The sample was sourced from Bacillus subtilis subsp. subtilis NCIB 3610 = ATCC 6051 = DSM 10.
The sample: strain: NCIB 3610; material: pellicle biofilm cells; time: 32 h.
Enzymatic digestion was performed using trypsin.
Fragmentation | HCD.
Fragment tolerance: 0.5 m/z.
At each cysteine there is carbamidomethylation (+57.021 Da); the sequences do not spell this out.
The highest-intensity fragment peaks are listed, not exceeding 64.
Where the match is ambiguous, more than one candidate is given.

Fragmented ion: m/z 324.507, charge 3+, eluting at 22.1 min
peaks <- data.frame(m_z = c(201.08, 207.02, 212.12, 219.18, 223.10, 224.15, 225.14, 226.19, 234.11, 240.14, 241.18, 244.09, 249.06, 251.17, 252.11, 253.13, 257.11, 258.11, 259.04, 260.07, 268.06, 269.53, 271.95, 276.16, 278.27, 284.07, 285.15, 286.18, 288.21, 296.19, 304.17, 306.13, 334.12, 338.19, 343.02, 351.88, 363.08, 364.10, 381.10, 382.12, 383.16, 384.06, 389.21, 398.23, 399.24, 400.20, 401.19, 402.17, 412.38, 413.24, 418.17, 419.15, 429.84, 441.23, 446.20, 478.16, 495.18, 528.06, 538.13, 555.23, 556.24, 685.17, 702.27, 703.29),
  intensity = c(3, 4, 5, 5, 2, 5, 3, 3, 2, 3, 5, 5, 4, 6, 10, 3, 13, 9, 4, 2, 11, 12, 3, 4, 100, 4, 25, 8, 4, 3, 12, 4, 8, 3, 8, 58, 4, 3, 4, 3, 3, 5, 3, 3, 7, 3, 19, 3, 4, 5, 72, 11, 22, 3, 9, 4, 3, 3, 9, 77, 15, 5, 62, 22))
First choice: IGVFHNER
Confidence: 99%
Could also be: none
PTMs: none; Theoretical neutral mass: 970.4985 Da; Bonds covered: 6 of 7; Organism: Bacillus subtilis; Precursor neutral mass: 970.499 Da
Labelled peaks: y2+ +ER = 304.17, y3+ +N = 418.17, y4+ +H = 555.23, y4++ = 278.27, y5+ +F = 702.27, y5++ = 351.88, y6+++ +V = 268.06, y7++ +G = 429.84, b3-H2O+ = 252.11, y6++ or y3-NH3+ = 401.19, y3+ iso1 = 419.15, y4+ iso1 = 556.24, y5+ iso1 = 703.29